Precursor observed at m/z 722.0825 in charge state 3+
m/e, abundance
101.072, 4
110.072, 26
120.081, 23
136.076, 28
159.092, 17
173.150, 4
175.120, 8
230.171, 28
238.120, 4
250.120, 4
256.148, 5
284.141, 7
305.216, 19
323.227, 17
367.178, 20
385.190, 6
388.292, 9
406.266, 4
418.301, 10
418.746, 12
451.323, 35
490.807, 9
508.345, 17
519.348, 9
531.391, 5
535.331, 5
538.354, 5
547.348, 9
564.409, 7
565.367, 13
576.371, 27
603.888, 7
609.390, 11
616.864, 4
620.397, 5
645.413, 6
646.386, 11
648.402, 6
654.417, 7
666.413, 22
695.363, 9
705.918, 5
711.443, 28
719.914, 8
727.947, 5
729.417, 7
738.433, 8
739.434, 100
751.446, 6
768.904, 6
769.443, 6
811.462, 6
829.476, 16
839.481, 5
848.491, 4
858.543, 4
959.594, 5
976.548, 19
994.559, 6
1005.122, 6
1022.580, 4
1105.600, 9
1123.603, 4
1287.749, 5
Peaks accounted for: 136.076 = imm Y | 159.092 = imm W | 256.148 = internal-PW-CO | 284.141 = internal-PW | 305.216 = cleaved tag | 367.178 = internal-PWT-H2O | 385.190 = internal-PWT | 406.266 = b1 | 451.323 = y1 | 508.345 = y2 | 519.348 = b2 | 576.371 = b3 | 609.390 = y3 | 648.402 = y4-H2O | 666.413 = y4 | 711.443 = a4 | 739.434 = b4 | 811.462 = y5-H2O | 829.476 = y5 | 1105.600 = b7-H2O
Suggested sequence: [+304.2071]-TIGYPWTLVYGTGK[+304.2071] [0.99]
Formula: C91[13C]14H160N18[15N]4O26; Calculated monoisotopic mass: 2163.2225 Da; Explained intensity: 52%; Bond coverage: 9 of 13; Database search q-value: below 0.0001; Source protein: Oxidation resistance protein 1 (Oxr1, Q4KMM3); Location: 723-736; Neutral mass: 2163.226 Da

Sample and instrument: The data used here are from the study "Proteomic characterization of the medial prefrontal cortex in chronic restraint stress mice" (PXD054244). The analysed material came from Mus musculus. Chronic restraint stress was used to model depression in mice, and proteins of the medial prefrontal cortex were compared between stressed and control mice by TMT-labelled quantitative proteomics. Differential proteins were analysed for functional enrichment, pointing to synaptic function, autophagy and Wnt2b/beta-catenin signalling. Recorded for this sample: material: medial prefrontal cortex. Digestion was done with trypsin. Measurements were performed with Orbitrap Fusion Lumos as the instrument.